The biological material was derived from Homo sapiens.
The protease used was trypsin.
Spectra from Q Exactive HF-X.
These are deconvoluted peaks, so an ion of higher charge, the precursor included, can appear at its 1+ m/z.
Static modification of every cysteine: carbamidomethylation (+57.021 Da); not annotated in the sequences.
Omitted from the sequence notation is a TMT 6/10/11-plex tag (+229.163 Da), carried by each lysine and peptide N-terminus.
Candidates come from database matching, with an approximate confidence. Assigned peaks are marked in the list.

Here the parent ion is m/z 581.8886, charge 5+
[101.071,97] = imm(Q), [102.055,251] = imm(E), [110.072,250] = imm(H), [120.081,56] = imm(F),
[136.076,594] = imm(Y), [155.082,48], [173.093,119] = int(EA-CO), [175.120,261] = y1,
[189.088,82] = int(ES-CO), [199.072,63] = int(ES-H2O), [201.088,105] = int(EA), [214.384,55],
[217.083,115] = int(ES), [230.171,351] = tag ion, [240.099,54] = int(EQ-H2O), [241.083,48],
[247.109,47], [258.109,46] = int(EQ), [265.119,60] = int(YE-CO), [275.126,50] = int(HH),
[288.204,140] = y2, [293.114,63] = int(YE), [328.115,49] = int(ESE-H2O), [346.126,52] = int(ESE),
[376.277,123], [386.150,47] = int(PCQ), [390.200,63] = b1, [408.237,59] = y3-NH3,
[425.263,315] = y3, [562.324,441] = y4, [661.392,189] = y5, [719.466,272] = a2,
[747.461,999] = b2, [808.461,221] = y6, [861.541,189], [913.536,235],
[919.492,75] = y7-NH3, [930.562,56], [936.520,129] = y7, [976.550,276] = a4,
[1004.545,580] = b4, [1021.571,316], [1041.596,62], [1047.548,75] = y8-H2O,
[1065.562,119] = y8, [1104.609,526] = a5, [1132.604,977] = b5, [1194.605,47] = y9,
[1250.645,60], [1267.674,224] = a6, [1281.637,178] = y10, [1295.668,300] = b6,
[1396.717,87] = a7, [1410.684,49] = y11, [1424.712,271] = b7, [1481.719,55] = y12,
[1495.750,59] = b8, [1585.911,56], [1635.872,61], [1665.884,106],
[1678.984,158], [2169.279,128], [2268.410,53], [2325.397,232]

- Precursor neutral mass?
  The calculation (m/z − 1.00728) × 5 returns 2904.407 Da.

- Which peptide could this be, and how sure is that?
  CKPCQYEAESEEQFVHHIR
Probability correct: 99%

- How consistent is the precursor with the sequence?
  Calc. m/z 581.8883, error +0.5 ppm.